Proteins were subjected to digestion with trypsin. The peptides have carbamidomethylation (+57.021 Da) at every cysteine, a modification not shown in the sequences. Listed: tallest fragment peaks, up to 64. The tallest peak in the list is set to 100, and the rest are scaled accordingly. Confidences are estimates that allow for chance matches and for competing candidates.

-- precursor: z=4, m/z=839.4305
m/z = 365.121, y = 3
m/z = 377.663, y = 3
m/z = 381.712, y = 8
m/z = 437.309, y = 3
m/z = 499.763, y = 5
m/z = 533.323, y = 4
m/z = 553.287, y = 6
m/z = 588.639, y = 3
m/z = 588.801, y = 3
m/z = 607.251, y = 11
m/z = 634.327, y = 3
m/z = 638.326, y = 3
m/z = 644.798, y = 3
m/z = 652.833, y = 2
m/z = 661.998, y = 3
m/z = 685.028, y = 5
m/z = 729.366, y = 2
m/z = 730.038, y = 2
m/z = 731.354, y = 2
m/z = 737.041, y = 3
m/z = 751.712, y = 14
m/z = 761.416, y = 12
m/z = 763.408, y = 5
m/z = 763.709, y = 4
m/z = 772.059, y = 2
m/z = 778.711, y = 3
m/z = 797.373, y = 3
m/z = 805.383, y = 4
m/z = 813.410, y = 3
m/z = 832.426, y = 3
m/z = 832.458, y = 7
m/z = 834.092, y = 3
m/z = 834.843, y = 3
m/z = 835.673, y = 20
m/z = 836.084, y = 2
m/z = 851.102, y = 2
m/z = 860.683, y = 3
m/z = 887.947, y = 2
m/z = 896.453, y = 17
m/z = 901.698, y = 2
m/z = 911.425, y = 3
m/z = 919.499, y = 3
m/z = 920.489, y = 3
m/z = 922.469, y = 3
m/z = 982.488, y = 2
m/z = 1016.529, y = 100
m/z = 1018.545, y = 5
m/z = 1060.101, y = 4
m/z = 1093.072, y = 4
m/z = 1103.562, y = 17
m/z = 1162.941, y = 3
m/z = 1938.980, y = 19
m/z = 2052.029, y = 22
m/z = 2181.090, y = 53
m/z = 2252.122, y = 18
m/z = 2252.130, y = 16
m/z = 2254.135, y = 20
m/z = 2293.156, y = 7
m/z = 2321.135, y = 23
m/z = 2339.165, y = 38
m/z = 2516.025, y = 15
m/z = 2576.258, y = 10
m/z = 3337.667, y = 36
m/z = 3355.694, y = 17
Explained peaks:
m/z 533.323: y5+
m/z 761.416: y7+
m/z 832.458: y8+
m/z 919.499: y9+
m/z 1016.529: y10+
m/z 1103.562: y11+
m/z 797.373: y22+++
m/z 896.453: b16++
m/z 1938.980: b17+
m/z 2052.029: b18+
m/z 2181.090: b19+
m/z 2252.130: b20+
m/z 2339.165: b21+
m/z 499.763: y10-H2O++
m/z 887.947: b16-NH3++
m/z 2321.135: b21-H2O+
m/z 2576.258: b24-H2O+
What it could be:
  TVVLGIRPEDIHDSQMFIEASPSAPMTSVVK [strong, 90%]
PTMs: none